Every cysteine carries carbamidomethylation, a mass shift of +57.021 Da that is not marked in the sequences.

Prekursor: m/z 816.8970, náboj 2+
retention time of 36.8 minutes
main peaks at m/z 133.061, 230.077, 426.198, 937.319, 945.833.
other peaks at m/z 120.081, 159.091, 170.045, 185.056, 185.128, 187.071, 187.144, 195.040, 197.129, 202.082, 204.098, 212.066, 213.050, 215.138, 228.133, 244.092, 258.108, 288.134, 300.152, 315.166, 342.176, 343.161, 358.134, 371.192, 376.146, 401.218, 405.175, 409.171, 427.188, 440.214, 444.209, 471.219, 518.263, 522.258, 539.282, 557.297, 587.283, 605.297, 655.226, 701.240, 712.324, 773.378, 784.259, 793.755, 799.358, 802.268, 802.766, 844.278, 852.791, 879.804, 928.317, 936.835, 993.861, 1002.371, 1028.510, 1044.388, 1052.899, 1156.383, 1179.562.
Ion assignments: 120.081 -> imm. F; 185.128 -> b2; 187.071 -> y2-NH3; 204.098 -> y2; 300.152 -> b3; 371.192 -> b4; 518.263 -> b5; 587.283 -> b6-H2O; 605.297 -> b6; 773.378 -> b8; 1028.510 -> y10
Peptide: IADAFSPASVDNQLNA (prob. 90%)
Modified residues: none; Formula: C70H109N19O26; Theoretical neutral mass: 1631.7791 Da; Cleavages seen: 7 of 15; Protein: Lipolysis-stimulated lipoprotein receptor (LSR, Q86X29); Neutral mass: 1631.779 Da; Termini: one end was not made by the enzyme; Residues the ladder does not order: I1-A2, P7-A8, S9-L14, N15-A16

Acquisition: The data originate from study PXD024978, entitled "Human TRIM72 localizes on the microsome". Taxon: Homo sapiens. Experimental condition: strain: HEK293T; material: TRIM72-bound microvesicle fraction (size exclusion chromatography); genotype: overexpression of 2xStrep-tagged human TRIM72; time: 48 h after transfection; extract: streptactin affinity purification and size exclusion fraction, FASP digest. The protease used was trypsin. Fragment spectra were generated by HCD and measured on Q Exactive.